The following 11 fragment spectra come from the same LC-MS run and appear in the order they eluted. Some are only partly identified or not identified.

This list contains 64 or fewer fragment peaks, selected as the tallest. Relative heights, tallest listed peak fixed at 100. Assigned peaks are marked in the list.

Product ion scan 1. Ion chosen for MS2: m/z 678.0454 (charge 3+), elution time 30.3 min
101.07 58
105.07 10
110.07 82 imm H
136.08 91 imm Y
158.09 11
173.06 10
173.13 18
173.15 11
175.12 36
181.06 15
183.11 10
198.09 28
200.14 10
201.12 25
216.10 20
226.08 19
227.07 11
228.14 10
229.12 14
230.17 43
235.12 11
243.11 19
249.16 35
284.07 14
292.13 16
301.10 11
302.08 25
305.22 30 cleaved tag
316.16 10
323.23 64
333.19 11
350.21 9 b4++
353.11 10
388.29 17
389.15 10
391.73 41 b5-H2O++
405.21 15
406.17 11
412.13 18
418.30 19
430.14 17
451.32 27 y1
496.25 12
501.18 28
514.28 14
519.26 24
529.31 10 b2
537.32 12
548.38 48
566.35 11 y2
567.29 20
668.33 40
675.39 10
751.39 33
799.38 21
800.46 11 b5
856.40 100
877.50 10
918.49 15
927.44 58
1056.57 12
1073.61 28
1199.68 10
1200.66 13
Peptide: (tmtpro)-HSLGTLYTTSTDK(tmtpro) - 60%

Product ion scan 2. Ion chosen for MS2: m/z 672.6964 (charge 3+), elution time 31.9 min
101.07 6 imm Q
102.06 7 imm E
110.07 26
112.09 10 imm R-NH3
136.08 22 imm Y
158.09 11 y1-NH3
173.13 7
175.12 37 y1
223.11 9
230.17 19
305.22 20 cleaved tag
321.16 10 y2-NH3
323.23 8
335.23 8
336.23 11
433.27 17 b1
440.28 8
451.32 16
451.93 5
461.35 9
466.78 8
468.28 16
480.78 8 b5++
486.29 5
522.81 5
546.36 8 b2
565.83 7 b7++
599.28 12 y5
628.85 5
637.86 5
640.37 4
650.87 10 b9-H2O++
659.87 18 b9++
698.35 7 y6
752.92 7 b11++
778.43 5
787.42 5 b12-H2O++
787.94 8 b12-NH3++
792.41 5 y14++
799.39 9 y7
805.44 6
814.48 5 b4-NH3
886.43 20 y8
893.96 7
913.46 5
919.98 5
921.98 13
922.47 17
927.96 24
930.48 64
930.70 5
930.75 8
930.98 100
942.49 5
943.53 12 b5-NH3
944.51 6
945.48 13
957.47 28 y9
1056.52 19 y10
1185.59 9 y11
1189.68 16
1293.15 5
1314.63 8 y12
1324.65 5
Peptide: (tmtpro)-QIREEVASTVSSSYR - 99%

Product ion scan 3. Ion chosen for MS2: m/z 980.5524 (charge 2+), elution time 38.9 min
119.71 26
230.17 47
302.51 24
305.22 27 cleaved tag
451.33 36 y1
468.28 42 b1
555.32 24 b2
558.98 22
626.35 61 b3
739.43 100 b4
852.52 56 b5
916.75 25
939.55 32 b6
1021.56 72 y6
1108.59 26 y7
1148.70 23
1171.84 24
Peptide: (tmtpro)-YSALLSPSEQEK(tmtpro) - 99%

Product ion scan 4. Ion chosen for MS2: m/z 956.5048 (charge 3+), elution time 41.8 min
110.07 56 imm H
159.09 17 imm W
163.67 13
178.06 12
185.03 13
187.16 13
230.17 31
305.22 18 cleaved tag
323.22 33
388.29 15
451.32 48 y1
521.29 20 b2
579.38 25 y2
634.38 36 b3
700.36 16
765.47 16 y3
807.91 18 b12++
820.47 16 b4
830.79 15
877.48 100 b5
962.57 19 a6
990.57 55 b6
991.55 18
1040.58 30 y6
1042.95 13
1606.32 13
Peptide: (tmtpro)-SELWGLPSHSESAAASSTWQK(tmtpro) - 90%

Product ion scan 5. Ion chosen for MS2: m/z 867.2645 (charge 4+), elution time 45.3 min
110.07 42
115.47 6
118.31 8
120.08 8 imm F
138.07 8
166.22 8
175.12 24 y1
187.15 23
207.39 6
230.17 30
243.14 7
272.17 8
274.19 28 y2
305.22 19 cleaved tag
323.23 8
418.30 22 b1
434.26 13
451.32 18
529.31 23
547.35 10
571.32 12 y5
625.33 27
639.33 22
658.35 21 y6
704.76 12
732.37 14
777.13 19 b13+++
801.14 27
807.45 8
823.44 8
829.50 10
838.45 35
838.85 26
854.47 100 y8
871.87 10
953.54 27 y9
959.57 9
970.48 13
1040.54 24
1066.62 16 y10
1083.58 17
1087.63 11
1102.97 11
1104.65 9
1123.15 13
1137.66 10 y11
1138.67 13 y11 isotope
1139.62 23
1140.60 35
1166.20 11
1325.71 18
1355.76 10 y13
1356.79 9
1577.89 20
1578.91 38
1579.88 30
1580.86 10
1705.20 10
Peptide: (tmtpro)-IGTSPLK(tmtpro)EDK(tmtpro)EAFAIVPVSPAEVR - 90%
Likely also present: (tmtpro)-SFGSGTELGHWVTTPPDIPGSR, charge 3, m/z 868.12; its peaks: y5 529.31, y8 838.45, b7 970.48, y10 1040.54, y11 1139.62

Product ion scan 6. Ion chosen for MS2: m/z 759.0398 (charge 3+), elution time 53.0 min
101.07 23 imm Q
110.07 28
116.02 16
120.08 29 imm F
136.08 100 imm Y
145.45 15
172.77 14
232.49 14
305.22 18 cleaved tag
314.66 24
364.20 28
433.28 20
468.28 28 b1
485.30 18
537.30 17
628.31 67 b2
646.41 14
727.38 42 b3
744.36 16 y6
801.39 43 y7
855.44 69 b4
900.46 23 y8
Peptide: (tmtpro)-YC(cam)VQYLEDVGSFAYTR - 90%

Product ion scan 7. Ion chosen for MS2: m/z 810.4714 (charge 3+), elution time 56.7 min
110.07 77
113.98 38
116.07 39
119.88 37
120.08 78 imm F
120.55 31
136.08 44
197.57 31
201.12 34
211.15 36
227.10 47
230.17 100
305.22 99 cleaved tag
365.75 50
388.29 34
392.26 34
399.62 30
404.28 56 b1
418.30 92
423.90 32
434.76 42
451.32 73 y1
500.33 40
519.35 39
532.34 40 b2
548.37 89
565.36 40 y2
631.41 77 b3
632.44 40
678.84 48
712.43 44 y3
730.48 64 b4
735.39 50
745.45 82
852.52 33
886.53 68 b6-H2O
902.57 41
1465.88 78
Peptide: (tmtpro)-VQVVSSLQSSVVEAFNK(tmtpro) - 90%

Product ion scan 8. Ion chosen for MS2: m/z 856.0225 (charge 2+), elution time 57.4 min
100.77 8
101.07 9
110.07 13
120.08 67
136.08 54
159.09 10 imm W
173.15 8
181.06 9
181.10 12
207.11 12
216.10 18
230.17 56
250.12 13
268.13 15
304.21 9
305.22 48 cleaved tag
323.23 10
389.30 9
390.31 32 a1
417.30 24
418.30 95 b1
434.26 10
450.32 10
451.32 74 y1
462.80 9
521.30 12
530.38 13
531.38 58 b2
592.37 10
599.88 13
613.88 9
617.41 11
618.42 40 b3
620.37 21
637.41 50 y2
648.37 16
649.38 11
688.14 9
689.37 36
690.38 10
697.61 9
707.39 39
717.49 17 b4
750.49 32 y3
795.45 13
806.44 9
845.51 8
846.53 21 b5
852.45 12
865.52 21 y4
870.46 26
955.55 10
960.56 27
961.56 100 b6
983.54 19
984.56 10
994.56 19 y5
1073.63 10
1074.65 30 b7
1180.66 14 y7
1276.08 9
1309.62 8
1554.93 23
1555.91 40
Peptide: (tmtpro)-LISVEDLWK(tmtpro) - 99%

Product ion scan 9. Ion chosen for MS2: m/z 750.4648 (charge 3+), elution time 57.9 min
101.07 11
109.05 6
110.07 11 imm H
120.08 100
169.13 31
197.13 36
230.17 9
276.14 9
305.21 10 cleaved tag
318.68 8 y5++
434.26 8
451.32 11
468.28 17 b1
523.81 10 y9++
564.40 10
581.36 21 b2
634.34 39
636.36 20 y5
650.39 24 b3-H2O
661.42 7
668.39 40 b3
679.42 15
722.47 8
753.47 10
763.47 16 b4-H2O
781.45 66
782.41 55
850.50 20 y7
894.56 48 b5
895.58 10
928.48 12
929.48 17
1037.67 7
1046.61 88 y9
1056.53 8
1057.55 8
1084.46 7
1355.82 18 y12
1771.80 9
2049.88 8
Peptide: (tmtpro)-YISLLPVIPVTLHLNPR - 90%

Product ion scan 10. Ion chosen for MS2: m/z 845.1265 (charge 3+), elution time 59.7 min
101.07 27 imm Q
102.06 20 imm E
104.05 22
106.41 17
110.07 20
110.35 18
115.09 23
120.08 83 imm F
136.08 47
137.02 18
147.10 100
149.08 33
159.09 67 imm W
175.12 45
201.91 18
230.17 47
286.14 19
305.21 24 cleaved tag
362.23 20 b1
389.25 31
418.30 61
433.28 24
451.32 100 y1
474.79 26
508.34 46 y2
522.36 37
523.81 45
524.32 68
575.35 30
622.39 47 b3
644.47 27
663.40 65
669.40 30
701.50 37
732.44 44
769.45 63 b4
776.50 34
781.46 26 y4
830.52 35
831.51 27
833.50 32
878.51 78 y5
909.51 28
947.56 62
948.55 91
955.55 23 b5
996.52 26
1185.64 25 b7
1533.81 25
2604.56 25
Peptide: (tmtpro)-GFLFWTEWGQVPC(cam)IGK(tmtpro) - 99%

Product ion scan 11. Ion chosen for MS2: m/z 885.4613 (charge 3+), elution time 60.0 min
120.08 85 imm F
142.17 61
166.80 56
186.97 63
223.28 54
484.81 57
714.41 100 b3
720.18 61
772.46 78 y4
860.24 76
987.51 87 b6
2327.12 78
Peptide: (tmtpro)-YFVSEGFELFC(cam)AQSFSK(tmtpro) - 60%

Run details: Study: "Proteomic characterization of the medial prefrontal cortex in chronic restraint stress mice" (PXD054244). Species sampled: Mus musculus. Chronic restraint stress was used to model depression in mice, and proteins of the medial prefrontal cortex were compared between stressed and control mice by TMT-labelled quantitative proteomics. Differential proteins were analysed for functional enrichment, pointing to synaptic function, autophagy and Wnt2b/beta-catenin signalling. The sample: material: medial prefrontal cortex. Enzyme used for proteolysis: trypsin. The spectra were recorded on Orbitrap Fusion Lumos.